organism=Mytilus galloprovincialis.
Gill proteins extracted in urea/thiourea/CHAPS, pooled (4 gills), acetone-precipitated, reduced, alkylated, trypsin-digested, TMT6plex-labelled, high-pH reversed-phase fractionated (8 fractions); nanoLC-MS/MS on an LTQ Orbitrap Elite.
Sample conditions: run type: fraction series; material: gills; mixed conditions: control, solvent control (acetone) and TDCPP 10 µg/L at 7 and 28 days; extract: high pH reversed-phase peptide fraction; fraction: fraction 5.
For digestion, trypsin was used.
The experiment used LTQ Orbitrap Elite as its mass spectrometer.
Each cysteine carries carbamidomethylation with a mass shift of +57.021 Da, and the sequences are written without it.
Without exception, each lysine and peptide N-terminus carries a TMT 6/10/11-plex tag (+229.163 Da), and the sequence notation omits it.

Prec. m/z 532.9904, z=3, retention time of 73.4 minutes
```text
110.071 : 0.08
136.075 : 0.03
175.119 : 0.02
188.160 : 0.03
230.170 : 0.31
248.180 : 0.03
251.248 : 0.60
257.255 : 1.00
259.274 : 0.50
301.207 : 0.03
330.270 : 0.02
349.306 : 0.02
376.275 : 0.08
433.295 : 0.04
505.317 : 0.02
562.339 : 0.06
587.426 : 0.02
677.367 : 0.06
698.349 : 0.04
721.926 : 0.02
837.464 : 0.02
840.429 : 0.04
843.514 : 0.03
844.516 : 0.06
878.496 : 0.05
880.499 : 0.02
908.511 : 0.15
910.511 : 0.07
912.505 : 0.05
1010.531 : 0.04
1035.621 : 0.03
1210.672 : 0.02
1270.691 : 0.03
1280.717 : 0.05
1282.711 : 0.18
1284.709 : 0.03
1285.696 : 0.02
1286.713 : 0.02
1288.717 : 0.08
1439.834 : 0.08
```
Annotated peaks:
376.275,y1 +K
433.295,y2 +G
562.339,y3 +E
677.367,y4 +D
840.429,y5 +Y
1010.531,y7 +GL
587.426,b1 +K
1035.621,b5
136.075,imm. Y
230.170,whole tag
Top candidate: KGLYDEGK
Match probability: 0.90
Other candidates: n/a
Precursor mass error: +0.1 ppm
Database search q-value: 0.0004
Stretches of unproven order: G2-L3